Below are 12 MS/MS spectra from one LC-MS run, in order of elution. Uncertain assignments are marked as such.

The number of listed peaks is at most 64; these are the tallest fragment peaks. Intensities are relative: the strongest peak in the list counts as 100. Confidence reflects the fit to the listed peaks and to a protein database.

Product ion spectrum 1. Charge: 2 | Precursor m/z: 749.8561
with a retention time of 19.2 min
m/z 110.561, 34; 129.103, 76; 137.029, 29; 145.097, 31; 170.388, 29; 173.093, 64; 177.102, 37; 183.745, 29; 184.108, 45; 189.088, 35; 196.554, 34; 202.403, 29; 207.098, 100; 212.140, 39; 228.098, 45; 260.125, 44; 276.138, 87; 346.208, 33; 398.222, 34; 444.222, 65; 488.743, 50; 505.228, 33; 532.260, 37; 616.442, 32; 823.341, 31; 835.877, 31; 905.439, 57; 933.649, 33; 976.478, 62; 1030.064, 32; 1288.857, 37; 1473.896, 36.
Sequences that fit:
  KNGMYDNRSSAQK (90%)
Matched intensity: 19% | Order taken from the database: K1-Y5, D6-N7, R8-S10, A11-K13
Peak labels: y(3) 346.208; y(8) 905.439; b(7) 823.341; y(1)-H2O 129.103; y(8)-H2O^2+ 444.222

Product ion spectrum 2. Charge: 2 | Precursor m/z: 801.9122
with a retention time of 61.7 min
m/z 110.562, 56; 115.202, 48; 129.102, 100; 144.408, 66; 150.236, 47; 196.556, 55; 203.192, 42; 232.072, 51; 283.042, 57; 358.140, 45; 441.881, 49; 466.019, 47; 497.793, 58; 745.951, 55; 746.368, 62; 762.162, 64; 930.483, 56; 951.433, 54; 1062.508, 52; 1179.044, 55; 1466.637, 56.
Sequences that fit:
  KMDAINALGEGDLQK (60%)
Peak labels: y(7) 746.368; y(9) 930.483; y(1)-H2O 129.102; b(3)-NH3 358.140

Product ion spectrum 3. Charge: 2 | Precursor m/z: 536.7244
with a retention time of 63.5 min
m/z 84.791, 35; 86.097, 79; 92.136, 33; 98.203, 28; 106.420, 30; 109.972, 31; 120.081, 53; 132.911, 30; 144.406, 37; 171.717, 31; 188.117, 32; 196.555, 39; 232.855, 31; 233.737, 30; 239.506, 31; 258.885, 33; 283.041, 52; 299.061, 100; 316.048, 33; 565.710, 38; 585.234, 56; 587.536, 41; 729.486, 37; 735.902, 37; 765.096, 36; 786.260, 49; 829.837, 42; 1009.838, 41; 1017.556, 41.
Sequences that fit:
  (pyro)-QAASFYC(cam)DK (60%)
Peak labels: y(4) 585.234; imm. F 120.081

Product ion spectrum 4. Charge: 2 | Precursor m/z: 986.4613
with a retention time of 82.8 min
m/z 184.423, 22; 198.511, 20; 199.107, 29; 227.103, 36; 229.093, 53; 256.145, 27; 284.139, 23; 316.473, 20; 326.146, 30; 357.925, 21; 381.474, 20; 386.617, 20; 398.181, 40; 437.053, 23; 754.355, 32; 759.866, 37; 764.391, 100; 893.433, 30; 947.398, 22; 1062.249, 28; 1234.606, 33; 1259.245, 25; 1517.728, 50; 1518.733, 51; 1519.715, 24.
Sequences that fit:
  NNPEPWNNLEPTQQYK (90%)
Matched intensity: 51% | Order taken from the database: P5-W6, N7-L9, P11-K16
Peak labels: y(6) 764.391; y(7) 893.433; y(10) 1234.606; y(12) 1517.728; b(2) 229.093; b(3) 326.146; internal PWN 398.181; internal PWNNLE 754.355; y(12) iso1 1518.733

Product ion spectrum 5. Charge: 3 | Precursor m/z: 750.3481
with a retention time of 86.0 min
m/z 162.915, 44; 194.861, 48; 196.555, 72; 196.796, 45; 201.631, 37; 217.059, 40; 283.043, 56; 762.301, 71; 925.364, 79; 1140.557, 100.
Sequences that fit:
  SDREPLVIDDIAYDNENDR (60%)
Peak labels: y(6) 762.301; y(7) 925.364; b(10) 1140.557

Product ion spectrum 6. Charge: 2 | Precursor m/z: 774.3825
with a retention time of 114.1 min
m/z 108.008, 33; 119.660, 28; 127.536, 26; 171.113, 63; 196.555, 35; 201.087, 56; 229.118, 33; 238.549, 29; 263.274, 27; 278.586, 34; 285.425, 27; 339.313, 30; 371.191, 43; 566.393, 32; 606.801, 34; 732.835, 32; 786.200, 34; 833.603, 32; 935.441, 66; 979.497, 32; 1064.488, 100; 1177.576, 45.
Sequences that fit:
  AVAEIEEMC(cam)NILR (90%)
Matched intensity: 36% | Order taken from the database: A1-V2, A3-E4, E7-R13
Peak labels: y(7) 935.441; y(8) 1064.488; y(9) 1177.576; b(2) 171.113; b(4) 371.191

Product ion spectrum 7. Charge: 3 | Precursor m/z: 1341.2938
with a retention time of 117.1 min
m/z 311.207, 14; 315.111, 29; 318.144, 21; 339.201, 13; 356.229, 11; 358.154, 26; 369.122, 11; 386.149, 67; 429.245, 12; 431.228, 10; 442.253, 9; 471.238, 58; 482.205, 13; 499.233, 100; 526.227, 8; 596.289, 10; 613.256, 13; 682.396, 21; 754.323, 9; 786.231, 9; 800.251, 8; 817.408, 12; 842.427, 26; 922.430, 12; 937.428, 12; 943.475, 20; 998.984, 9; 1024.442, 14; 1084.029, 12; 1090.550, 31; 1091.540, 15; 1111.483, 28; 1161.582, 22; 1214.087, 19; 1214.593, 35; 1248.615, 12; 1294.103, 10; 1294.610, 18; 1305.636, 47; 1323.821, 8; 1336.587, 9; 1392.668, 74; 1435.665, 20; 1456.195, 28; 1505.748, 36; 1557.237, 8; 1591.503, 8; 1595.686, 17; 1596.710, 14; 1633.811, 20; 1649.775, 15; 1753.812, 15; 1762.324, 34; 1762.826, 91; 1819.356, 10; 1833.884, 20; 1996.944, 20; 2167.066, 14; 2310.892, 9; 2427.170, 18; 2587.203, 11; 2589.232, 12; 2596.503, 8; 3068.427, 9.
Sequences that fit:
  C(cam)PGALPEGQNSPQVC(cam)PYGLYAEQLSGSAFTC(cam)PRPANK (99%)
Matched intensity: 83% | Order taken from the database: C1-G3, E7-N10, P12-Q13, P16-Y17, G18-L19, A21-E22, P32-R33, P34-K37
Peak labels: y(4) 429.245; y(6) 682.396; y(7) 842.427; y(8) 943.475; y(9) 1090.550; y(10) 1161.582; y(11) 1248.615; y(12) 1305.636; y(13) 1392.668; y(14) 1505.748; y(15) 1633.811; y(15)^2+ 817.408; y(17) 1833.884; y(18) 1996.944; y(18)^2+ 998.984; y(20) 2167.066; y(20)^2+ 1084.029; y(22) 2427.170; y(22)^2+ 1214.087; y(23) 2587.203; y(23)^2+ 1294.103; y(26)^2+ 1456.195; y(32)^2+ 1762.324; b(3) 315.111; b(4) 386.149; b(5) 499.233; b(6) 596.289; b(10) 1024.442; b(11) 1111.483; b(13) 1336.587; b(14) 1435.665; b(15) 1595.686; y(32)-NH3^2+ 1753.812; a(4) 358.154; a(5) 471.238; internal PYG 318.144; internal PGAL 339.201; internal PYGL 431.228; internal PEGQN 526.227; internal PEGQNS 613.256; y(22)^2+ iso1 1214.593; y(23)^2+ iso1 1294.610; y(32)^2+ iso1 1762.826

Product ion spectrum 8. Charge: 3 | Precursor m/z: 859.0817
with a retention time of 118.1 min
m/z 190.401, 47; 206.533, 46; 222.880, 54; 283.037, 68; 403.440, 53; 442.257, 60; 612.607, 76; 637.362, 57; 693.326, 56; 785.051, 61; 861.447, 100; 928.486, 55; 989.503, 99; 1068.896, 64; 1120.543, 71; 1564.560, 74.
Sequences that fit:
  KPERDEWGSGLEAMQC(cam)ALQLEK (60%)
Peak labels: y(7) 861.447; y(8) 989.503; y(9) 1120.543

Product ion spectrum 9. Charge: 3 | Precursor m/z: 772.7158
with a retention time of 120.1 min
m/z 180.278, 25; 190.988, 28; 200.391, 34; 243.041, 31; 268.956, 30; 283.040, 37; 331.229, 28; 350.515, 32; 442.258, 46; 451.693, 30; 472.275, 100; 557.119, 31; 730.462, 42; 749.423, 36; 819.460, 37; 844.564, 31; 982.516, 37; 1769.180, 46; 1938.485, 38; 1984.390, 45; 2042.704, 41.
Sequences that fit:
  GNDQIRFELTC(cam)YALYPEVK (60%)
Peak labels: y(4) 472.275; y(7) 819.460; y(8) 982.516

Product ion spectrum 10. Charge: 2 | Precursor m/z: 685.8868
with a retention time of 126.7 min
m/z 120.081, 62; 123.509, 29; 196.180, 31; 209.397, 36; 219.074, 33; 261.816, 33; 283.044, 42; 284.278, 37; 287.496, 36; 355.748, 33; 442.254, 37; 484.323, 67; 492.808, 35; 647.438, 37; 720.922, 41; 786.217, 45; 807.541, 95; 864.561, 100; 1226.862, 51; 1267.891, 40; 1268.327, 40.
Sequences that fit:
  EETFGPLLPVIR (90%)
Matched intensity: 37% | Order taken from the database: E1-F4, P9-R12
Peak labels: y(4) 484.323; y(6)^2+ 355.748; y(7) 807.541; y(8) 864.561; imm. F 120.081

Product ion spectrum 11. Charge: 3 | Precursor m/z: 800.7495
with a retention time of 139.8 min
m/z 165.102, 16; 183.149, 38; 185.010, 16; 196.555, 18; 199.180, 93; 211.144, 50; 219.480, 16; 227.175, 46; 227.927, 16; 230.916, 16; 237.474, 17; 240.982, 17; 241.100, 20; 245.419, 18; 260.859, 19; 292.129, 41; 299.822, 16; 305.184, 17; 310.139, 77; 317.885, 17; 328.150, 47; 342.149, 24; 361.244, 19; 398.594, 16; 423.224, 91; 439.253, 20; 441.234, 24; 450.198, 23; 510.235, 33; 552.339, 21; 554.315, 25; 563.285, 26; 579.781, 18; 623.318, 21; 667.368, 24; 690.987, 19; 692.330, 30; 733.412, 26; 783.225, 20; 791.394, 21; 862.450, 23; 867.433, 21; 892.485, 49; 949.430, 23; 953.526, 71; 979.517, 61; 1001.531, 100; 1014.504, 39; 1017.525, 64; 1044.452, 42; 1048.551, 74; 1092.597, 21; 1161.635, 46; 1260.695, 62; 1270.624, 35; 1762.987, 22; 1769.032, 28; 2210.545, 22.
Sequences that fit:
  LLSDGHLM(ox)FQQIPLVEIDGMK (55%)
  LLSDGHLMFQQIP(ox)LVEIDGMK (30%)
Too few site-determining ions to place the modification firmly.
Peak labels for the first candidate: y(4) 450.198; y(5) 563.285; y(6) 692.330; y(7) 791.394; y(9) 1001.531; b(2) 227.175; b(6) 623.318; b(10)^2+ 579.781; a(2) 199.180

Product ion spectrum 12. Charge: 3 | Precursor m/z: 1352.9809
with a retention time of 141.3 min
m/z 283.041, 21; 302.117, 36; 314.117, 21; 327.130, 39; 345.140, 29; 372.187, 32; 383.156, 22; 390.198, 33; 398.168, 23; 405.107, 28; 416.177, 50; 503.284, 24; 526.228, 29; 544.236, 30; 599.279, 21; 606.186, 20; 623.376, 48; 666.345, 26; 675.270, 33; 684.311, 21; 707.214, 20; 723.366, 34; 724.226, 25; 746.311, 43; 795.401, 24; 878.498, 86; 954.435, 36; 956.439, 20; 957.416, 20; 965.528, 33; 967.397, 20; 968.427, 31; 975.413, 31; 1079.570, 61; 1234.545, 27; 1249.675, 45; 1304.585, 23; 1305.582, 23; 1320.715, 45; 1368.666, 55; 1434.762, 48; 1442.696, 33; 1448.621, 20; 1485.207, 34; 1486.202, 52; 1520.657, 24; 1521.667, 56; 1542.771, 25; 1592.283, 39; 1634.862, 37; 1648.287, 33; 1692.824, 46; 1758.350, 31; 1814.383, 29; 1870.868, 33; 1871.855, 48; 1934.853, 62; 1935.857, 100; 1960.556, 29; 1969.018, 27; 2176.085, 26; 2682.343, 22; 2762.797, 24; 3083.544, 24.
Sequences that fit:
  GDTAAQMAQTLSFGC(cam)GEGVHADFASLNAGINSPSASYILK (90%)
Matched intensity: 41% | Order taken from the database: G1-A4, S12-V19, H20-A24, S25-L26, G29-I30, P33-A35, S36-K40
Peak labels: y(5) 623.376; y(8) 878.498; y(9) 965.528; y(10) 1079.570; y(12) 1249.675; y(13) 1320.715; y(14) 1434.762; y(16) 1634.862; y(21) 2176.085; y(29)^2+ 1485.207; y(31)^2+ 1592.283; b(4) 345.140; b(5) 416.177; b(6) 544.236; b(7) 675.270; b(8) 746.311; b(10) 975.413; b(4)-H2O 327.130; b(5)-H2O 398.168; b(6)-H2O 526.228; b(10)-H2O 957.416; b(13)-H2O 1304.585; b(13)-NH3 1305.582; internal TAAQ 372.187
Probably mixed in: DC(cam)ENSYPGM(ox)ITDAMFC(cam)AGYLEGGK, charge 2, m/z 1351.55; its peaks: y(4) 390.198; b(3) 405.107; y(5) 503.284; b(5) 606.186; y(6) 666.345; y(7) 723.366; y(9) 954.435

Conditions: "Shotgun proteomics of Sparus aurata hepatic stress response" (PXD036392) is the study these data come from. Sample source (organism): Sparus aurata. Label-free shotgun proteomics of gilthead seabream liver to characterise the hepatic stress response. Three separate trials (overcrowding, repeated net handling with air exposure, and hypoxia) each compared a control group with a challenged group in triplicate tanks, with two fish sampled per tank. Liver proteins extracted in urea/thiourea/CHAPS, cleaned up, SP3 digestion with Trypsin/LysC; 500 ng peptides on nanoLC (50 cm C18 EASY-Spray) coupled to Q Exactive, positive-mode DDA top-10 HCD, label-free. Experimental condition: material: liver; trial: net handling; time: 45 days. Protease: trypsin. Analysis was carried out on Q Exactive.